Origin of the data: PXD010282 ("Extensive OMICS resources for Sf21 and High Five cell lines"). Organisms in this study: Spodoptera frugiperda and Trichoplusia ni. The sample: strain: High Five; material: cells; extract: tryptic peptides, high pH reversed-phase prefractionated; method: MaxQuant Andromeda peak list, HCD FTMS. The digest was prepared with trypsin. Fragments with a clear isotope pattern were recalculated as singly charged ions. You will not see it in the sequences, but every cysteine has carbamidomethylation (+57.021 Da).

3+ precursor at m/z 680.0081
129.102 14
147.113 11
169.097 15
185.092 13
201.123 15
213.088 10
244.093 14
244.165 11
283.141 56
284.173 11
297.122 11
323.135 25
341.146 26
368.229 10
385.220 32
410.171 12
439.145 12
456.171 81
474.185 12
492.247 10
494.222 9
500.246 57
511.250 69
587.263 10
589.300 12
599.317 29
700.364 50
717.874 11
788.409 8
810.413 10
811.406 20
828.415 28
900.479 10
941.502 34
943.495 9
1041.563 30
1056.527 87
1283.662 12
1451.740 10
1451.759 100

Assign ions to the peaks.
147.113 y1
284.173 y2
385.220 y3
500.246 y4
599.317 y5
700.364 y6
828.415 y7
941.502 y8
1056.527 y9
1283.662 y11
1451.740 y13
474.185 b4
587.263 b5
129.102 y1-18
810.413 y7-18
811.406 y7-17
717.874 y13-17(2+)
213.088 b2-18
341.146 b3-18
456.171 b4-18
169.097 int PA
201.123 int TV
244.093 int QD
283.141 int PAN
511.250 int PANID

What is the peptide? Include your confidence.
ETQDLPANIDIQTVN[+0.9840]THK
Probability correct: 99%

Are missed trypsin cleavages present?
Zero.